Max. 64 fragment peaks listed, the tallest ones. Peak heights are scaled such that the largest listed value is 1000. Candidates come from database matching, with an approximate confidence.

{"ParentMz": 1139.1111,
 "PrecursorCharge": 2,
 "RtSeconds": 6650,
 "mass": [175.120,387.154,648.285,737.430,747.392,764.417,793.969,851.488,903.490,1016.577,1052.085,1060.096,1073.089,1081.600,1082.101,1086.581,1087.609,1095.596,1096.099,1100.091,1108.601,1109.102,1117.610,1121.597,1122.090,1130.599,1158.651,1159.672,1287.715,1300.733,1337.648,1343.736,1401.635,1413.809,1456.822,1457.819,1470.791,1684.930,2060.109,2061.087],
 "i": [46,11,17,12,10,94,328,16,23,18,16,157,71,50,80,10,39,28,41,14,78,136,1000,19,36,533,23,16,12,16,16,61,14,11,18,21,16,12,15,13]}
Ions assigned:
- 175.120: y_1 +R
- 764.417: y_6
- 737.430: y_13++
- 793.969: y_14++ +L
- 851.488: y_15++ +D
- 1081.600: y_19++
- 747.392: y_6-NH3
- 903.490: y_7-NH3
- 1016.577: y_8-NH3
- 1087.609: y_9-NH3
- 1158.651: y_10-NH3
- 1343.736: y_12-NH3
- 1456.822: y_13-NH3
- 1684.930: y_15-NH3
- 1073.089: y_19-NH3++
- 387.154: b_4-H2O
- 1130.599: precursor-NH3++
- 1082.101: y_19++ isotope
- 1457.819: y_13-NH3 isotope
Sequence: DSTTK[+43.0058]DLLGQAAIRPLTMFR (40%) or none of these (60%)
Measured neutral mass: 2276.208 Da

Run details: Species listed for the study: Ixodes scapularis and Oryctolagus cuniculus. The study identifies proteins forming the inner core layer of Ixodes scapularis attachment cement, aiming to find targets whose disruption would prevent tick feeding. Cement was isolated by laser-capture microdissection from cryosections of rabbit skin biopsies at sites where adult female ticks had been attached for 6 h or 24 h, and proteins were identified by LC-MS/MS, with unfed tick mouthparts used for comparison. The sample: extract: urea protein extract, trypsin digest. The enzyme used for digestion was trypsin. The mass spectrometer used for acquisition was Q Exactive HF.